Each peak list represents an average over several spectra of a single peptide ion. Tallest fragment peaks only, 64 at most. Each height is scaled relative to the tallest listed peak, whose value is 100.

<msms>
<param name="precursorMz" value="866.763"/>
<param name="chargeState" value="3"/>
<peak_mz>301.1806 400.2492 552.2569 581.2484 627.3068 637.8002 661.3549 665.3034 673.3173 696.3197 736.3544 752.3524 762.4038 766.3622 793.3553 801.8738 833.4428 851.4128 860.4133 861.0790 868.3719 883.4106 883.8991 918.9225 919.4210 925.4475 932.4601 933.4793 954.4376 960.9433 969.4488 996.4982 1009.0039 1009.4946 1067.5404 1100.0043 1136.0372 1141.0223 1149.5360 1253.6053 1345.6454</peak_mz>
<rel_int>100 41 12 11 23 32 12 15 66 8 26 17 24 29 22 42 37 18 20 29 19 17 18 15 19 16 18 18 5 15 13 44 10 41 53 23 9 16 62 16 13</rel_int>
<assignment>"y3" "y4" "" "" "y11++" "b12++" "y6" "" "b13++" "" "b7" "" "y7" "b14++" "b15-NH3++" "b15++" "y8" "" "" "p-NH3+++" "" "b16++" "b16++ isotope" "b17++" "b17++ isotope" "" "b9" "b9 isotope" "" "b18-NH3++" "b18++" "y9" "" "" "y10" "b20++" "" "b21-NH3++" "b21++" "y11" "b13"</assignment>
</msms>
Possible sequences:
1) LADHLADPVNNNAWAYATNFVPGK, probability 55%
2) LADHIADPVNNNAWAYATNFVPGK, probability 45%
These differ only by I and L, which have the same mass.

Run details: Sample source (organism): Zea mays. Fragmentation method: CID.